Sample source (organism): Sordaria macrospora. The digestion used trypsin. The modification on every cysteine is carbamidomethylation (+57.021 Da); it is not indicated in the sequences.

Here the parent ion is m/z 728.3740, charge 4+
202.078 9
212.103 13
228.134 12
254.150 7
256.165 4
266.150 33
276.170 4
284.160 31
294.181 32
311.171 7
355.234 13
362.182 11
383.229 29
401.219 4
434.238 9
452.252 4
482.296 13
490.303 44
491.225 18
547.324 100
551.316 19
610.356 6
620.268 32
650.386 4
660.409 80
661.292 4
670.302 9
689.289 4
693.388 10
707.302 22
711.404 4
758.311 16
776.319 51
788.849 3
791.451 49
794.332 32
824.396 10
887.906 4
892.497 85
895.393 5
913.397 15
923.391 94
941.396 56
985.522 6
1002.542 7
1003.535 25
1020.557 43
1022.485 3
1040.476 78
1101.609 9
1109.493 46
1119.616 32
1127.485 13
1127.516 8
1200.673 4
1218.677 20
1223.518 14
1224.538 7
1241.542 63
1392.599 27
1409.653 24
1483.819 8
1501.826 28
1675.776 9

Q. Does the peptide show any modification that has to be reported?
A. Yes, report cyclisation to pyroglutamate on the N-terminus.

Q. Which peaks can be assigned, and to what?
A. 212.103 [internal-NP]; 228.134 [internal-VQ]; 254.150 [internal-GPV]; 266.150 [internal-PAP]; 276.170 [y2-H2O]; 284.160 [internal-PSV]; 294.181 [y2]; 362.182 [b3]; 383.229 [internal-PSVV]; 401.219 [internal-GPVF]; 452.252 [internal-PAPSV]; 482.296 [internal-PSVVV]; 490.303 [y4]; 491.225 [b4]; 547.324 [y5]; 551.316 [y10-H2O²⁺]; 610.356 [internal-PSVVVQ]; 620.268 [b5]; 650.386 [y12-H2O²⁺]; 660.409 [y6]; 661.292 [b12-NH3²⁺]; 689.289 [b6-H2O]; 707.302 [b6]; 776.319 [b7-H2O]; 788.849 [b15-NH3²⁺]; 791.451 [y7]; 794.332 [b7]; 892.497 [y8]; 923.391 [b8-H2O]; 941.396 [b8]; 1002.542 [y9-H2O]; 1003.535 [y9-NH3]; 1020.557 [y9]; 1040.476 [b9]; 1101.609 [y10-H2O]; 1109.493 [b10-H2O]; 1119.616 [y10]; 1200.673 [y11-H2O]; 1241.542 [b11]; 1392.599 [b13-NH3]; 1483.819 [y14-H2O]; 1675.776 [b16-NH3]

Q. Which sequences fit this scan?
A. [-17.0265]-QLHEESSFVSNPAPSVVVQTMLGPVFK [99%]

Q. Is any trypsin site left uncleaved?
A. It has none.